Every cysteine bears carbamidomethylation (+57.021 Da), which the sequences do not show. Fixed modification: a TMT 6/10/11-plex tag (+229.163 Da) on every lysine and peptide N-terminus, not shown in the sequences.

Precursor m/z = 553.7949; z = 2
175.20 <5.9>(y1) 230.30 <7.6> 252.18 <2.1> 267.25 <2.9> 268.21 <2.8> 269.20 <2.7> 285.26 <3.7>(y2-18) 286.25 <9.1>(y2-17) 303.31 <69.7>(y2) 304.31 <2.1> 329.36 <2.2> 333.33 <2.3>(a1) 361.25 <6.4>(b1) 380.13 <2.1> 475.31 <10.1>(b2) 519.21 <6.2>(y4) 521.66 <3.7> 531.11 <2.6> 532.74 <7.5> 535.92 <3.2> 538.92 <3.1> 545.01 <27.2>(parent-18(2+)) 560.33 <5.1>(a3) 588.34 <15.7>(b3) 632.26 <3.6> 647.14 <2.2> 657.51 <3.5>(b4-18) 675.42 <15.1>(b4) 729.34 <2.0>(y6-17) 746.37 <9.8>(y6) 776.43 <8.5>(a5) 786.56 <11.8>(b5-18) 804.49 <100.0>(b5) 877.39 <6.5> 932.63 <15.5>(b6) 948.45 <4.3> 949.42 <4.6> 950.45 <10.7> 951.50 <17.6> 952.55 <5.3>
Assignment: MNISEQR, probability 98%
Modified residues: only the fixed ones
Monoisotopic mass: 1105.5753 Da
Precursor mass error: -0.0 ppm
Intensity explained: 77%
Cleavages seen: 6 of 6
Protein: Ubiquitin-activating enzyme E1 1 (PAPYR_214, A0ABQ8UWM5)
Protein positions: 704-710
Taxon: Paratrimastix pyriformis
Measured neutral mass: 1105.575 Da
Residues the ladder does not order: none

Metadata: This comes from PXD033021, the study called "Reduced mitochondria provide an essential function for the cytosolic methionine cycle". The sample was prepared from Paratrimastix pyriformis. Experimental condition: material: cells; tmt channels: differential centrifugation subcellular fractions (LOPIT). Proteins were subjected to digestion with trypsin. The peptide ions were fragmented by CID; the mass spectrometer was Orbitrap Fusion. Low-resolution MS/MS; allow 0.5 m/z on fragment masses.